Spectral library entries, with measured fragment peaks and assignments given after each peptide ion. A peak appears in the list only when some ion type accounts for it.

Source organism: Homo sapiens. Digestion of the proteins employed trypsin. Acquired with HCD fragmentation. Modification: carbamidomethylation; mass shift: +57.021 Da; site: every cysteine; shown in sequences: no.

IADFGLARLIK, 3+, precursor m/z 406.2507
> 120.080 76 "imm. F";
> 129.102 17 "y1-H2O";
> 130.086 15 "y1-NH3";
> 147.112 36 "y1";
> 157.133 41 "a2";
> 159.076 17 "int AD-CO";
> 185.128 23 "b2";
> 187.071 21 "int AD";
> 205.096 3 "int FG";
> 235.107 59 "int DF-CO";
> 260.196 7 "y2";
> 263.101 9 "int DF";
> 300.155 4 "b3";
> 320.121 12 "int DFG";
> 334.139 5 "int ADF";
> 385.766 14 "y7 2+";
> 391.159 10 "int ADFG";
> 398.251 4 "int GLAR";
> 459.298 64 "y8 2+";
> 516.811 40 "y9 2+";
> 529.385 4 "y4";
> 552.330 77 "y10 2+";
> 600.418 33 "y5";
> 713.499 21 "y6";
> 770.522 100 "y7";
> 844.466 15 "b8";
> 917.593 24 "y8";
> 957.548 15 "b9";
> 1032.617 11 "y9"
Match probability: 99%